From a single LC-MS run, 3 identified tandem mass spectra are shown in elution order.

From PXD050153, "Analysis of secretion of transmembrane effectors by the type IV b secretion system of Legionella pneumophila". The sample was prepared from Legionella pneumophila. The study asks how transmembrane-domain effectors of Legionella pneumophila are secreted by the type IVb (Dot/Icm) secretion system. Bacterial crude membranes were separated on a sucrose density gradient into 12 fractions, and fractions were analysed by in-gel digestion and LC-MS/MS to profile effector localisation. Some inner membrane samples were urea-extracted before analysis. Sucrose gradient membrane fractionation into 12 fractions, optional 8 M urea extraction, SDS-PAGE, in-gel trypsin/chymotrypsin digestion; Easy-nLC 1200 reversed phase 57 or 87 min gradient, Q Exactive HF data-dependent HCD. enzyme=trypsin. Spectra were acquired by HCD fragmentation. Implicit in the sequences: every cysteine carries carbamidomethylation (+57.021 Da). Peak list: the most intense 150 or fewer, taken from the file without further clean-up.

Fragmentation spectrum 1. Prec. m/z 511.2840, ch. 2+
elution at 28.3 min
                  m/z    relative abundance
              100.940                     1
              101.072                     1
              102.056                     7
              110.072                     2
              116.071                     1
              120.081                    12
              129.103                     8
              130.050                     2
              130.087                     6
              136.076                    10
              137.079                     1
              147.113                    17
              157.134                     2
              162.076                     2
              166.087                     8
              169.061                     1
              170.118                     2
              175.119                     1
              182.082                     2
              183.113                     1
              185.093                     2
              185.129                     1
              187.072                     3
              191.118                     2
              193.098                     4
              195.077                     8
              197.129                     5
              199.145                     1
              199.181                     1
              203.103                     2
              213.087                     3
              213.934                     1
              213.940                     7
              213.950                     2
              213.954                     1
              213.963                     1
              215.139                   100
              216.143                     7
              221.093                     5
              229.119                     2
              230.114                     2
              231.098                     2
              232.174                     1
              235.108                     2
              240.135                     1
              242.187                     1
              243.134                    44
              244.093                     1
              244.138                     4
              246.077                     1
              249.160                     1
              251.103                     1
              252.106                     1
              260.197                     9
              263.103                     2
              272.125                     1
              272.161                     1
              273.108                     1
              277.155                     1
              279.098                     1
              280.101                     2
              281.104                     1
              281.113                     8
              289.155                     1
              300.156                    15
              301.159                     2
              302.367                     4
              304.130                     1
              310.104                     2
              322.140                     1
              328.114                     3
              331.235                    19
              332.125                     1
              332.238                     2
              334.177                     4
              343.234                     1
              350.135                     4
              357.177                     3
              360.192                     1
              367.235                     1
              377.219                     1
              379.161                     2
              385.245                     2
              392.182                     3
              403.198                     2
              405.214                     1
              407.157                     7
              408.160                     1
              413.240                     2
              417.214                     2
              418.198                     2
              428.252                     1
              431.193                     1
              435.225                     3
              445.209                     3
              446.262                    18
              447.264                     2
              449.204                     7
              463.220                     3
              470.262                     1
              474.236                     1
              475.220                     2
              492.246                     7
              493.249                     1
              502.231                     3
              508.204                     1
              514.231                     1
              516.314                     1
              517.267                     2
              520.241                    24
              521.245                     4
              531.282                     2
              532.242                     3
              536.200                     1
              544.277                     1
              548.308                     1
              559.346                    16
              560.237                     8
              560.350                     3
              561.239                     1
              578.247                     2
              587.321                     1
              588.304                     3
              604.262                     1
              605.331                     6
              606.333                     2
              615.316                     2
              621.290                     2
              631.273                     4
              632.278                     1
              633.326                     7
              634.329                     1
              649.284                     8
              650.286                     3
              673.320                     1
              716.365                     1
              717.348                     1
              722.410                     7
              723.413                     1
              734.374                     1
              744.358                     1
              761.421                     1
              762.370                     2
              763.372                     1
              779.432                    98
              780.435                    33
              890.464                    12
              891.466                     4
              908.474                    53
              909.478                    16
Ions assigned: 215.139 -> a2, 779.432 -> y7, 908.474 -> y8, 243.134 -> b2, 780.435 -> y7 M+1, 331.235 -> y3, 446.262 -> y4, 147.113 -> y1, 559.346 -> y5, 909.478 -> y8 M+1, 300.156 -> b3, 890.464 -> y8-H2O, 136.076 -> imm(Y), 260.197 -> y2, 129.103 -> y1-H2O, 102.056 -> imm(E), 216.143 -> a2 M+1, 449.204 -> internal GYLD, 722.410 -> y6, 130.087 -> y1-NH3, 221.093 -> internal GY, 891.466 -> y8-H2O M+1, 193.098 -> internal GY-CO, 334.177 -> internal GYL, 350.135 -> internal EGY, 244.138 -> b2 M+1, 392.182 -> internal YLD, 435.225 -> a4, 463.220 -> b4, 560.350 -> y5 M+1, 445.209 -> b4-H2O, 187.072 -> internal EG, 762.370 -> b7, 447.264 -> y4 M+1, 229.119 -> internal LD, 332.238 -> y3 M+1, 301.159 -> b3 M+1, 157.134 -> internal AI-CO, 413.240 -> internal LDAI, 723.413 -> y6 M+1, 761.421 -> y7-H2O, 744.358 -> b7-H2O, 242.187 -> y2-H2O, 332.125 -> internal EGY-H2O, 763.372 -> b7 M+1, 185.129 -> internal AI, 272.161 -> a3, 169.061 -> internal EG-H2O, 277.155 -> internal YL, 734.374 -> a7, 249.160 -> internal YL-CO, 673.320 -> b6-H2O, 428.252 -> y4-H2O, 137.079 -> imm(Y) M+1
Interpretation: IEGYLDAIK, very high, 99%
Precursor error: +4.2 ppm
Intensity explained: 71%

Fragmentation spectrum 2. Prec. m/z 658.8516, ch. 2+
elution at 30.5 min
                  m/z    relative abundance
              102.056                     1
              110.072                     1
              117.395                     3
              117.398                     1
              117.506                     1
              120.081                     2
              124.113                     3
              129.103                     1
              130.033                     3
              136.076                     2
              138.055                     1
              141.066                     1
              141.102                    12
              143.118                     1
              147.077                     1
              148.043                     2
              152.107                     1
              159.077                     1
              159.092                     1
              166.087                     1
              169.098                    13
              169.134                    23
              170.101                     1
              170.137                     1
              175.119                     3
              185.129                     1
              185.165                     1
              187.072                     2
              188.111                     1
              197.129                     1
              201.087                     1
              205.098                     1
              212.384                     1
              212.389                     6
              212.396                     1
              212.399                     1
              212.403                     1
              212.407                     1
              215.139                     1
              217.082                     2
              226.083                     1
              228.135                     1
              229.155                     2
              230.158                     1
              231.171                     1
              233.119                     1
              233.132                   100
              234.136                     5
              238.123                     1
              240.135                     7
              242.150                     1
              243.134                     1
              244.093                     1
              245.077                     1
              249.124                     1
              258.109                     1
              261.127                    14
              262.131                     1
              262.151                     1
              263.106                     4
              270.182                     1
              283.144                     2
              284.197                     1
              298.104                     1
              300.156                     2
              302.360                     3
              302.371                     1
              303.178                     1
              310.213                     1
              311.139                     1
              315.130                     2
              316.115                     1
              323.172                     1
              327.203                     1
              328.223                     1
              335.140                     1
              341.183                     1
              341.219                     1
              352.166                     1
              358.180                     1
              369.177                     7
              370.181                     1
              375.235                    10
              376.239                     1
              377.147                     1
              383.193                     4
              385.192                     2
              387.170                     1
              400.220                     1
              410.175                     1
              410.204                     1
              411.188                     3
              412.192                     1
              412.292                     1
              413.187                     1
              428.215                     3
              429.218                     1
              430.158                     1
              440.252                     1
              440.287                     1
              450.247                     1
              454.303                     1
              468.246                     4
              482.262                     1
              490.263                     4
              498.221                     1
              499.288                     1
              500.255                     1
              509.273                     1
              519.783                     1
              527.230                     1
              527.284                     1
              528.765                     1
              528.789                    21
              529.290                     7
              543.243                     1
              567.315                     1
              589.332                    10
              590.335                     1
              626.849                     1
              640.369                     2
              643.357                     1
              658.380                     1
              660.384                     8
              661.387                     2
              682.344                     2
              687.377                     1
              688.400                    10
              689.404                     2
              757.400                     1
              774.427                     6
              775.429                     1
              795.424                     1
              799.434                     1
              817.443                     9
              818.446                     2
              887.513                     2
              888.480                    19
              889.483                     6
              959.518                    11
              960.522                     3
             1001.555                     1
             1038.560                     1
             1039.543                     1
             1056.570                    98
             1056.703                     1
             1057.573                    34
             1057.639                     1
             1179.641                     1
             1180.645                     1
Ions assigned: 233.132 -> a2, 1056.570 -> y10, 1057.573 -> y10 M+1, 528.789 -> y10²⁺, 888.480 -> y8, 261.127 -> b2, 169.098 -> internal PA, 141.102 -> internal PA-CO, 959.518 -> y9, 688.400 -> y6, 375.235 -> y3, 589.332 -> y5, 817.443 -> y7, 240.135 -> internal PAA, 529.290 -> y10²⁺ M+1, 369.177 -> internal PAAE, 889.483 -> y8 M+1, 234.136 -> a2 M+1, 490.263 -> y4, 468.246 -> internal PAAEV, 960.522 -> y9 M+1, 175.119 -> y1, 818.446 -> y7 M+1, 689.404 -> y6 M+1, 300.156 -> internal AEV, 1039.543 -> y10-NH3, 262.151 -> y2, 358.180 -> b3, 1038.560 -> y10-H2O, 590.335 -> y5 M+1, 567.315 -> internal PAAEVV, 400.220 -> y7-H2O²⁺, 201.087 -> internal AE, 197.129 -> b2-CH4SO, 370.181 -> internal PAAE M+1, 262.131 -> b2 M+1, 102.056 -> imm(E), 626.849 -> precursor-CH4SO²⁺, 799.434 -> y7-H2O, 500.255 -> b5, 376.239 -> y3 M+1, 519.783 -> y10-H2O²⁺, 170.101 -> internal PA M+1
Interpretation: M[+15.9949]IPAAEVVDLSR, very high, 99%
Precursor error: +6.1 ppm
Intensity explained: 73%

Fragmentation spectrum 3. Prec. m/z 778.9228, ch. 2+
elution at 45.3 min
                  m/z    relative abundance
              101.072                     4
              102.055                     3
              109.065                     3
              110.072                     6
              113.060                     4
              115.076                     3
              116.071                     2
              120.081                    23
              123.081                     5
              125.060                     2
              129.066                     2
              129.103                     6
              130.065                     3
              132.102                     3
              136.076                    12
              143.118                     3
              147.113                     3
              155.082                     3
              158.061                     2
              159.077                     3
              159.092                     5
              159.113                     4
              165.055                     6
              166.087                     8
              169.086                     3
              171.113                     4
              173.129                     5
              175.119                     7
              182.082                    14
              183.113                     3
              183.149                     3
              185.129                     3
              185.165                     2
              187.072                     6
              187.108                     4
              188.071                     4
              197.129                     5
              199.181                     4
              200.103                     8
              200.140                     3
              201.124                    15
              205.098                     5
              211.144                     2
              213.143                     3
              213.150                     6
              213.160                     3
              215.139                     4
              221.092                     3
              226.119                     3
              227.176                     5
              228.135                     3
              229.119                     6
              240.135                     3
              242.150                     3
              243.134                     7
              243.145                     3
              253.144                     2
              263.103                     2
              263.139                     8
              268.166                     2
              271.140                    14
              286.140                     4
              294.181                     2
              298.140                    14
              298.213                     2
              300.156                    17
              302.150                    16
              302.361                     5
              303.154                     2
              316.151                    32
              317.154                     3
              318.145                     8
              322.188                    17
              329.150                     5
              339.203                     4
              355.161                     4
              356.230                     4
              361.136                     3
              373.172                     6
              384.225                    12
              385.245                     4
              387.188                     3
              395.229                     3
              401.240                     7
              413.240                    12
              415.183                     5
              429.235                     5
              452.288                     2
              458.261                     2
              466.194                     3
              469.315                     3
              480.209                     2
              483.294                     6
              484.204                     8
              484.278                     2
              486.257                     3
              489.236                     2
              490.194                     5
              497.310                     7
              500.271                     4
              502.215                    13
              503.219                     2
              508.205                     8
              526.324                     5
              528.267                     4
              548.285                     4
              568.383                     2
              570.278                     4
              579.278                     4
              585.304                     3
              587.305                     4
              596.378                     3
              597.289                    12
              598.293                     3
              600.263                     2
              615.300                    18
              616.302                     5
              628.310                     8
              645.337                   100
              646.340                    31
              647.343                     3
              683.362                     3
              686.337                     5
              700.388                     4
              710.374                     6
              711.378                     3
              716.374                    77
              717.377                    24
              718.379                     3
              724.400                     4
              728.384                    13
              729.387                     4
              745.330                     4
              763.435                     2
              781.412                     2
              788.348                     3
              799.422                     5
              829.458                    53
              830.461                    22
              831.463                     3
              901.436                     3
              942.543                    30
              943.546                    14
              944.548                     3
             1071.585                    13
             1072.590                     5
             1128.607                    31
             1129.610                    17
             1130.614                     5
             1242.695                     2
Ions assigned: 645.337 -> y5, 716.374 -> y6, 829.458 -> y7, 316.151 -> b3, 646.340 -> y5 M+1, 1128.607 -> y10, 942.543 -> y8, 717.377 -> y6 M+1, 120.081 -> imm(F), 830.461 -> y7 M+1, 615.300 -> b6, 1129.610 -> y10 M+1, 300.156 -> internal LGE, 322.188 -> y2, 201.124 -> b2, 298.140 -> b3-H2O, 943.546 -> y8 M+1, 1071.585 -> y9, 728.384 -> b7, 597.289 -> b6-H2O, 413.240 -> internal LGEL, 628.310 -> y5-NH3, 243.134 -> internal EL, 175.119 -> y1, 401.240 -> a4, 710.374 -> b7-H2O, 187.072 -> internal GE, 373.172 -> internal SDLG, 229.119 -> internal DL, 173.129 -> a2, 415.183 -> internal DLGE, 429.235 -> b4, 1072.590 -> y9 M+1, 616.302 -> b6 M+1, 227.176 -> internal LI, 1130.614 -> y10 M+2, 286.140 -> internal DLG, 548.285 -> y4, 199.181 -> internal LI-CO, 729.387 -> b7 M+1, 587.305 -> a6, 171.113 -> internal LG, 700.388 -> a7, 215.139 -> internal EL-CO, 944.548 -> y8 M+2, 647.343 -> y5 M+2, 718.379 -> y6 M+2, 486.257 -> b5, 317.154 -> b3 M+1, 185.129 -> internal IA, 143.118 -> internal LG-CO, 102.055 -> imm(E), 598.293 -> b6-H2O M+1, 183.113 -> b2-H2O, 711.378 -> b7-H2O M+1, 831.463 -> y7 M+2, 159.077 -> internal GE-CO, 298.213 -> internal LIA, 458.261 -> a5
Interpretation: ISDLGELIAPPEFR, very high, 99%
Precursor error: +4.1 ppm
Intensity explained: 65%